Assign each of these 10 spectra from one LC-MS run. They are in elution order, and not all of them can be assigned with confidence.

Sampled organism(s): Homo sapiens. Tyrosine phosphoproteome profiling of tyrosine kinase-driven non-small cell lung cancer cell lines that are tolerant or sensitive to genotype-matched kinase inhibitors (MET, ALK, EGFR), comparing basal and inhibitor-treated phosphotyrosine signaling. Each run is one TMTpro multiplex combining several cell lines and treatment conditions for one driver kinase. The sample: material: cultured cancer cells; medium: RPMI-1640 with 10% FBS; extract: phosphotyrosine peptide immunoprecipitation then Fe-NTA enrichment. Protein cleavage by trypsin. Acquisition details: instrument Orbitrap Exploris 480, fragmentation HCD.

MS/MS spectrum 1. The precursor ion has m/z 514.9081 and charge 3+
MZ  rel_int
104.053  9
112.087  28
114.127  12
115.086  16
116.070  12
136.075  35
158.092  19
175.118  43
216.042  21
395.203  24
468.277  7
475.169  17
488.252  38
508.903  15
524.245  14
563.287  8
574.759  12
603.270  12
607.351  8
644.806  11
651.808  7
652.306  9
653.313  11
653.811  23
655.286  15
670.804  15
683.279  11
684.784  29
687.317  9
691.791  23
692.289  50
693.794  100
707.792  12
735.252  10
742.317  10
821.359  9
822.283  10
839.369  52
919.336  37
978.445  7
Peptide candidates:
- [+304.2071]-Y[+79.9663]RPSMEGYR, 98%
Intensity explained: 41% | Species: Homo sapiens
Explained peaks: 175.118 (y1) | 395.203 (y3) | 524.245 (y4) | 655.286 (y5) | 742.317 (y6) | 839.369 (y7) | 574.759 (b6^2) | 603.270 (b7^2) | 158.092 (y1-NH3) | 821.359 (y7-H2O) | 978.445 (y8-NH3) | 687.317 (b2-NH3) | 508.903 (precursor-H2O^3) | 104.053 (imm M) | 112.087 (imm R-NH3) | 136.075 (imm Y) | 216.042 (imm Y(ph))

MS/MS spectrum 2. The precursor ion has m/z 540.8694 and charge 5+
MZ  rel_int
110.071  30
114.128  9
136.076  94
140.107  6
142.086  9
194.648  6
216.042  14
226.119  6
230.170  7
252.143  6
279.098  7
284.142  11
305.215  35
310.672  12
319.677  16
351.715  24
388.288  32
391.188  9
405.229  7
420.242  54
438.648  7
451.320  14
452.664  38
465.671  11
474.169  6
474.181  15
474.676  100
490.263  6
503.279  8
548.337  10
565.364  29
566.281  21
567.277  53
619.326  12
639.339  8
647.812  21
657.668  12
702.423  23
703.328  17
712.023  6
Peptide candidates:
- [+304.2071]-DM[+15.9949]YDK[+304.2071]EYY[+79.9663]SVHNK[+304.2071], 95%
Intensity explained: 61% | Species: Homo sapiens
Explained peaks: 451.320 (y1) | 565.364 (y2) | 702.423 (y3) | 351.715 (y3^2) | 566.281 (y6^2) | 647.812 (y7^2) | 619.326 (y9^3) | 657.668 (y10^3) | 712.023 (y11^3) | 420.242 (b1) | 567.277 (b2) | 639.339 (b5^2) | 548.337 (y2-NH3) | 703.328 (y8-H2O^2) | 503.279 (b2-CH4SO) | 279.098 (internal YD) | 110.071 (imm H) | 136.076 (imm Y) | 216.042 (imm Y(ph)) | 305.215 (cleaved tag)

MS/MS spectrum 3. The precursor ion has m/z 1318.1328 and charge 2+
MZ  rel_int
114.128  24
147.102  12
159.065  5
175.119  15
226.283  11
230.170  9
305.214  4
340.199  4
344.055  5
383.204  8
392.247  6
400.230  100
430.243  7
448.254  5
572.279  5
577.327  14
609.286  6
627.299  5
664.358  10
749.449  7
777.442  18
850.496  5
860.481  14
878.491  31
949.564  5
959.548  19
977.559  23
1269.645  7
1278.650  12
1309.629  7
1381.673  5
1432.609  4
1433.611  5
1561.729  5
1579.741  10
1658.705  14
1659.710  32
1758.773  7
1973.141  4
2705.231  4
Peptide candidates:
- [+304.2071]-SGQSLTVPESTY[+79.9663]TSIQGDPQR, 95%
Intensity explained: 64% | Species: Homo sapiens
Explained peaks: 175.119 (y1) | 400.230 (y3) | 572.279 (y5) | 1432.609 (y12) | 1658.705 (y14) | 392.247 (b1) | 577.327 (b3) | 664.358 (b4) | 777.442 (b5) | 878.491 (b6) | 977.559 (b7) | 383.204 (y3-NH3) | 860.481 (b6-H2O) | 959.548 (b7-H2O) | 749.449 (a5) | 850.496 (a6) | 949.564 (a7) | 1309.629 (precursor-NH3^2) | 305.214 (cleaved tag) | 1433.611 (y12 13C)

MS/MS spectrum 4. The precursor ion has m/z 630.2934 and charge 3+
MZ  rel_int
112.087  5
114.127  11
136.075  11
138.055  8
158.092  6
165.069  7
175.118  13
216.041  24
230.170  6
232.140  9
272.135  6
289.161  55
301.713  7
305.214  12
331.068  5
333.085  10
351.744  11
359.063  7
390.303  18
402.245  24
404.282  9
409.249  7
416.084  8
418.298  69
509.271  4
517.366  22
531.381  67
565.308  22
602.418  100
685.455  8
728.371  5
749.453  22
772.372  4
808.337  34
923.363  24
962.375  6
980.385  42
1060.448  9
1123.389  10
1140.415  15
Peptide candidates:
- [+304.2071]-IIAM[+15.9949]C[+57.0215]GDY[+79.9663]YIGGR, 95%
Intensity explained: 85% | Species: Homo sapiens
Explained peaks: 175.118 (y1) | 232.140 (y2) | 289.161 (y3) | 402.245 (y4) | 565.308 (y5) | 808.337 (y6) | 923.363 (y7) | 980.385 (y8) | 1140.415 (y9) | 418.298 (b1) | 531.381 (b2) | 602.418 (b3) | 749.453 (b4) | 158.092 (y1-NH3) | 272.135 (y3-NH3) | 962.375 (y8-H2O) | 1123.389 (y9-NH3) | 685.455 (b4-CH4SO) | 390.303 (a1) | 331.068 (internal DY[+79.9663]-CO) | 333.085 (internal C[+57.0215]GD) | 359.063 (internal DY[+79.9663]) | 416.084 (internal GDY[+79.9663]) | 112.087 (imm R-NH3) | 136.075 (imm Y) | 216.041 (imm Y(ph)) | 305.214 (cleaved tag)

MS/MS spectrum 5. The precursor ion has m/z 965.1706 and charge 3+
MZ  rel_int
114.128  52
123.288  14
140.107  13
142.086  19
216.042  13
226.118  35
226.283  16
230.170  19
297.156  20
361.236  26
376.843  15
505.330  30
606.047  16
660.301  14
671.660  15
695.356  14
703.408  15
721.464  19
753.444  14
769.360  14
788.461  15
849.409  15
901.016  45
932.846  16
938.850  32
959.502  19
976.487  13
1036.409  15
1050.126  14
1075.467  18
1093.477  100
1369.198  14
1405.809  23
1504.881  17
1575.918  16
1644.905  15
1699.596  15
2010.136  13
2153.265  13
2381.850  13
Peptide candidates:
- [+304.2071]-TVTY[+79.9663]EDPQAVGGLASALDNRK[+304.2071], 90%
Intensity explained: 51% | Species: Homo sapiens
Explained peaks: 721.464 (y3) | 361.236 (y3^2) | 1405.809 (y11) | 703.408 (y11^2) | 1504.881 (y12) | 1575.918 (y13) | 788.461 (y13^2) | 901.016 (y15^2) | 505.330 (b2) | 849.409 (b4) | 1093.477 (b6) | 1075.467 (b6-H2O) | 959.502 (precursor-NH3^3) | 226.118 (internal PQ) | 297.156 (internal PQA) | 216.042 (imm Y(ph))

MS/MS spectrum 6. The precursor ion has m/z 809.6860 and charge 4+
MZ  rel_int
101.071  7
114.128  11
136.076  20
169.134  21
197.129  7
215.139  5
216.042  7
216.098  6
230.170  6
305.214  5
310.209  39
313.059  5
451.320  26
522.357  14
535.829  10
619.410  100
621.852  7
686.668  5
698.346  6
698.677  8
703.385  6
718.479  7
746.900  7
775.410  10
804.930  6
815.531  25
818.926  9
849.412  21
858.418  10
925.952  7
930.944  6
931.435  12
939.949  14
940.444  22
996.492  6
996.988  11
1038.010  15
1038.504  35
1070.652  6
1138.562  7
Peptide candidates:
- [+304.2071]-FK[+304.2071]ANGDY[+79.9663]SGSYLTLSQPVPAK[+304.2071], 80%
- [+304.2071]-FK[+304.2071]ANGDYSGSY[+79.9663]LTLSQPVPAK[+304.2071], 10%
- another sequence or form, 10%
Same sequence; the site is what is uncertain.
Species: Homo sapiens
Explained peaks, assuming the first: 451.320 (y1) | 522.357 (y2) | 619.410 (y3) | 310.209 (y3^2) | 718.479 (y4) | 815.531 (y5) | 858.418 (b10^2) | 939.949 (b11^2) | 996.492 (b12^2) | 849.412 (b10-H2O^2) | 930.944 (b11-H2O^2) | 931.435 (b11-NH3^2) | 1038.010 (b13-H2O^2) | 1038.504 (b13-NH3^2) | 1138.562 (b15-NH3^2) | 169.134 (internal PV-CO) | 197.129 (internal PV) | 215.139 (internal LT) | 216.098 (internal SQ) | 101.071 (imm Q) | 136.076 (imm Y) | 216.042 (imm Y(ph)) | 305.214 (cleaved tag) | 940.444 (b11^2 13C) | 996.988 (b12^2 13C)

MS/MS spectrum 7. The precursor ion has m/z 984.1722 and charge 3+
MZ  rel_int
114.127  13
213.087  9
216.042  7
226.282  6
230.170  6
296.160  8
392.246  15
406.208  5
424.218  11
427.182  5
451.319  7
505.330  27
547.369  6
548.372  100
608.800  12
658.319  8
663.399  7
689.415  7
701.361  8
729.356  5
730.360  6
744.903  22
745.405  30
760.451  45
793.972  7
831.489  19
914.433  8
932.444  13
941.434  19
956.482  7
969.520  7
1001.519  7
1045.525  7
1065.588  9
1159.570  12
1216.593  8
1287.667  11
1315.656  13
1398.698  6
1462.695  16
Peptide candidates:
- [+304.2071]-SLPSY[+79.9663]LNGVM[+15.9949]PPTQSFAPDPK[+304.2071], 99%
Intensity explained: 79% | Species: Homo sapiens
Explained peaks: 451.319 (y1) | 548.372 (y2) | 663.399 (y3) | 760.451 (y4) | 831.489 (y5) | 1065.588 (y7) | 744.903 (y11^2) | 392.246 (b1) | 505.330 (b2) | 689.415 (b4) | 932.444 (b5) | 1045.525 (b6) | 1159.570 (b7) | 1216.593 (b8) | 1315.656 (b9) | 1462.695 (b10) | 1001.519 (y16-NH3^2) | 914.433 (b5-H2O) | 1398.698 (b10-CH4SO) | 1287.667 (a9) | 213.087 (internal PD) | 296.160 (internal PPT) | 424.218 (internal PPTQ) | 658.319 (internal PPTQSF) | 216.042 (imm Y(ph)) | 745.405 (y11^2 13C)

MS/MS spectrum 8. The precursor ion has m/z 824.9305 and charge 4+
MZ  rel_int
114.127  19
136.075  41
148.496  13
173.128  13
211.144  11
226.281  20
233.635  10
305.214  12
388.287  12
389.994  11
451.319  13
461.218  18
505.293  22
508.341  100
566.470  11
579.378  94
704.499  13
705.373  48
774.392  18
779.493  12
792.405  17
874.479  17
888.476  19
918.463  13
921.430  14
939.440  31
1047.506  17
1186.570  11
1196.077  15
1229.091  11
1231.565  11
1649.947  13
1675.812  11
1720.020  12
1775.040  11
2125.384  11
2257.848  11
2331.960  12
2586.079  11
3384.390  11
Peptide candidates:
- [+304.2071]-AEAESM[+15.9949]YQIK[+304.2071]Y[+79.9663]EELQSLAGK[+304.2071], 85%
- another sequence or form, 15%
Intensity explained: 59% | Species: Homo sapiens
Explained peaks: 451.319 (y1) | 508.341 (y2) | 579.378 (y3) | 779.493 (y5) | 505.293 (b2) | 705.373 (b4) | 792.405 (b5) | 939.440 (b6) | 888.476 (b10^2) | 774.392 (b5-H2O) | 921.430 (b6-H2O) | 1186.570 (b14-H2O^2) | 918.463 (internal IK[+304.2071]Y[+79.9663]E) | 136.075 (imm Y) | 305.214 (cleaved tag)

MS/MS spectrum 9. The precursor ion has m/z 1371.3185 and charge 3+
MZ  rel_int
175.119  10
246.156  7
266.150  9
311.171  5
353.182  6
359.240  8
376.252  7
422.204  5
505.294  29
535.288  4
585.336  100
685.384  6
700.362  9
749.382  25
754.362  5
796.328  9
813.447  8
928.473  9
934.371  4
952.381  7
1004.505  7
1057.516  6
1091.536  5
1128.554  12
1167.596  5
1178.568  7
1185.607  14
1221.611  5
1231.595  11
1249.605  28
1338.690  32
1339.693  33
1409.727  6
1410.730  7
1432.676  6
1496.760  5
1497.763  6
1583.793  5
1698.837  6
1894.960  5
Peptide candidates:
- [+304.2071]-AEPM[+15.9949]PSASSAPPASSLY[+79.9663]SSPVNSSAPLAEDIDPELAR, 35%
- [+304.2071]-AEPM[+15.9949]PSASSAPPASSLYSS[+79.9663]PVNSSAPLAEDIDPELAR, 35%
- [+304.2071]-AEPM[+15.9949]PSASSAPPASSLYS[+79.9663]SPVNSSAPLAEDIDPELAR, 10%
- [+304.2071]-AEPM[+15.9949]PSASSAPPAS[+79.9663]SLYSSPVNSSAPLAEDIDPELAR, 10%
Same sequence; the site is what is uncertain.
Species: Homo sapiens
Explained peaks, assuming the first: 175.119 (y1) | 246.156 (y2) | 359.240 (y3) | 585.336 (y5) | 700.362 (y6) | 813.447 (y7) | 928.473 (y8) | 1057.516 (y9) | 1128.554 (y10) | 1338.690 (y12) | 1409.727 (y13) | 1496.760 (y14) | 1583.793 (y15) | 376.252 (b1) | 505.294 (b2) | 749.382 (b4) | 1004.505 (b7) | 1091.536 (b8) | 1178.568 (b9) | 1249.605 (b10) | 685.384 (b4-CH4SO) | 1185.607 (b10-CH4SO) | 1231.595 (b10-H2O) | 1221.611 (a10) | 266.150 (internal APP) | 311.171 (internal PVN) | 353.182 (internal SAPP) | 1339.693 (y12 13C) | 1410.730 (y13 13C) | 1497.763 (y14 13C)

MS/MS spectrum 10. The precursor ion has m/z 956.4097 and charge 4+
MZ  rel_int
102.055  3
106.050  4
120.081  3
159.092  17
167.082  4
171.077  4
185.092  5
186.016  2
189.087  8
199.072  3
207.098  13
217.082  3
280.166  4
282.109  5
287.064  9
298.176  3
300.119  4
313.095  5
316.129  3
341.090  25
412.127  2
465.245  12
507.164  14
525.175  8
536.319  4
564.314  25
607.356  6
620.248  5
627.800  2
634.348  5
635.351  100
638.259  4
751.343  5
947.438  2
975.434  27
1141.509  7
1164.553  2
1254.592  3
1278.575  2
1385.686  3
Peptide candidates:
- [+304.2071]-C[+57.0215]VAPY[+79.9663]PS[+79.9663]LLSSEDNADDEVDTRPASFWETS, 35%
- [+304.2071]-C[+57.0215]VAPY[+79.9663]PSLLSSEDNADDEVDTRPAS[+79.9663]FWETS, 15%
- [+304.2071]-C[+57.0215]VAPY[+79.9663]PSLLSSEDNADDEVDT[+79.9663]RPASFWETS, 15%
- [+304.2071]-C[+57.0215]VAPY[+79.9663]PSLLSSEDNADDEVDTRPASFWETS[+79.9663], 10%
- another sequence or form, 25%
Same sequence; the site is what is uncertain.
Explained peaks, assuming the first: 106.050 (y1) | 207.098 (y2) | 465.245 (b1) | 564.314 (b2) | 635.351 (b3) | 975.434 (b5) | 189.087 (y2-H2O) | 1278.575 (y11-H2O) | 1141.509 (b7-H3PO4) | 1254.592 (b8-H3PO4) | 536.319 (a2) | 607.356 (a3) | 947.438 (a5) | 199.072 (internal SE-H2O) | 217.082 (internal SE) | 313.095 (internal PY[+79.9663]-CO) | 316.129 (internal WE) | 341.090 (internal PY[+79.9663]) | 412.127 (internal APY[+79.9663]) | 102.055 (imm E) | 120.081 (imm F) | 159.092 (imm W)